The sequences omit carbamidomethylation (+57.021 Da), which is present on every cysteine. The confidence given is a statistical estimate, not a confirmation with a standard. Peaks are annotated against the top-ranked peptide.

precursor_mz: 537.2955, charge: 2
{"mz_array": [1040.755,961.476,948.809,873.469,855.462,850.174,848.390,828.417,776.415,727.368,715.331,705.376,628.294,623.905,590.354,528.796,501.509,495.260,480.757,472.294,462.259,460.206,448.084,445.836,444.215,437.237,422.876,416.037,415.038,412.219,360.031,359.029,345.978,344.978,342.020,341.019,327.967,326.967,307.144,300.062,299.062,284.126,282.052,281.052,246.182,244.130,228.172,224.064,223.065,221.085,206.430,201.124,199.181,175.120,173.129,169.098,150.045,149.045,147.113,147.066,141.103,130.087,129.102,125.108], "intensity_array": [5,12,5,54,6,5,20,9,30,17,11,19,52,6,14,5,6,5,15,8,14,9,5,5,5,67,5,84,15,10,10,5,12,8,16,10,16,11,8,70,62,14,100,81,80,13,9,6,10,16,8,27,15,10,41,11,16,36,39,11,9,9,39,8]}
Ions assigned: 147.11 y1 | 246.18 y2 | 462.26 y4 | 590.35 y5 | 705.38 y6 | 776.42 y7 | 873.47 y8 | 437.24 y8²⁺ | 480.76 y9²⁺ | 201.12 b2 | 828.42 b8 | 129.10 y1-H2O | 130.09 y1-NH3 | 228.17 y2-H2O | 855.46 y8-H2O | 173.13 a2 | 284.13 internal-PAD | 412.22 internal-PADK | 460.21 internal-DKTN(deam) | 628.29 internal-PADKTN(deam)
Top hit: LSPADKTN(deam)VK (confident, 99%)
Modifications: deamidation on N8
Elemental formula: C46H80N12O17
Error: +0.0 ppm
Share of listed intensity explained: 41%
Bond coverage: 8 of 9
Precursor neutral mass: 1072.576 Da

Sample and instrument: The sample was prepared from Homo sapiens. Fragmentation mode: HCD.